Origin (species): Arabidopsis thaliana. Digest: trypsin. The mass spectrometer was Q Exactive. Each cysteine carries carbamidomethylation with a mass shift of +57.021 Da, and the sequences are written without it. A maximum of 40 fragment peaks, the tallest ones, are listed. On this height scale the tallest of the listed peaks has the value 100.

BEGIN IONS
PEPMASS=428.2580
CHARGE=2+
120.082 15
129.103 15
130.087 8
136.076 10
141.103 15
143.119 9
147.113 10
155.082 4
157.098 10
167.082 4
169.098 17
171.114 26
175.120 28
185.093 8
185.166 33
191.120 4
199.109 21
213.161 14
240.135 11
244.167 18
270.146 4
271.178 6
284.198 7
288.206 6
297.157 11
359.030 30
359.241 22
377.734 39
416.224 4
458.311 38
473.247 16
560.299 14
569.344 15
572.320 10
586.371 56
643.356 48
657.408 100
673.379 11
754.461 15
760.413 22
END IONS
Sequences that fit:
1. TPAQVALR, probability 0.99
Modified residues: none
Molecular formula: C37H66N12O11
Theoretical neutral mass: 854.4974 Da
Precursor error: +4.7 ppm
Share of listed intensity explained: 57%
Bond coverage: 7 of 7
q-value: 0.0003
Neutral mass: 854.501 Da
Identified fragments: 141.103 (PA-CO internal) | 169.098 (PA internal) | 171.114 (a2+) | 175.120 (y1+) | 199.109 (b2+) | 270.146 (b3+) | 271.178 (y2-NH3+) | 284.198 (VAL internal) | 288.206 (y2+) | 297.157 (PAQ internal) | 359.241 (y3+) | 377.734 (y7++) | 458.311 (y4+) | 569.344 (y5-NH3+) | 586.371 (y5+) | 657.408 (y6+) | 754.461 (y7+)